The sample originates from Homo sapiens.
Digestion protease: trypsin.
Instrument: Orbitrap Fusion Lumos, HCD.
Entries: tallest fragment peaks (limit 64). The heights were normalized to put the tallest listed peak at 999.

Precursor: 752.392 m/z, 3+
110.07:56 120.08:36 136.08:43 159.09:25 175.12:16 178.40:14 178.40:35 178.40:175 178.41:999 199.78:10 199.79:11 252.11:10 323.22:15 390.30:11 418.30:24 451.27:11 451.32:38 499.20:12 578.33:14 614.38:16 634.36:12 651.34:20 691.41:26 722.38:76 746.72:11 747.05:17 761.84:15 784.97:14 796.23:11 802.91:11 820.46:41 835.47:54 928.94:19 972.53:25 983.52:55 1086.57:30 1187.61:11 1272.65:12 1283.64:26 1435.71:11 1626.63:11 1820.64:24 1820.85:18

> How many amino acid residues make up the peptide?
A total of 15 residues.

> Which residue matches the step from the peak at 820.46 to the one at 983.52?
The spacing comes out at 163.06. That corresponds to tyrosine (Y), residue mass 163.06.

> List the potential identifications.
1) (+304.21)-IC(+57.02)LEYWNHLAAELYR [99%]

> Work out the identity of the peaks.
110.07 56 imm(H)
120.08 36 ?
136.08 43 imm(Y)
159.09 25 imm(W)
175.12 16 y1+
178.40 14 ?
178.40 35 ?
178.40 175 ?
178.41 999 ?
199.78 10 ?
199.79 11 ?
252.11 10 ?
323.22 15 ?
390.30 11 a1+
418.30 24 b1+
451.27 11 y3+
451.32 38 ?
499.20 12 ?
578.33 14 b2+
614.38 16 ?
634.36 12 ?
651.34 20 y5+
691.41 26 b3+
722.38 76 y6+
746.72 11 parent-NH3+++
747.05 17 parent-NH3+++ M+1
761.84 15 ?
784.97 14 ?
796.23 11 ?
802.91 11 b10++
820.46 41 b4+
835.47 54 y7+
928.94 19 ?
972.53 25 y8+
983.52 55 b5+
1086.57 30 y9+
1187.61 11 ?
1272.65 12 y10+
1283.64 26 b7+
1435.71 11 y11+
1626.63 11 ?
1820.64 24 ?
1820.85 18 y14-NH3+

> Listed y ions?
y1, y3, y5, y6, y7, y8, y9, y10 and y11.

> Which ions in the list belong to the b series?
b1, b2, b3, b4, b5, b7 and b10.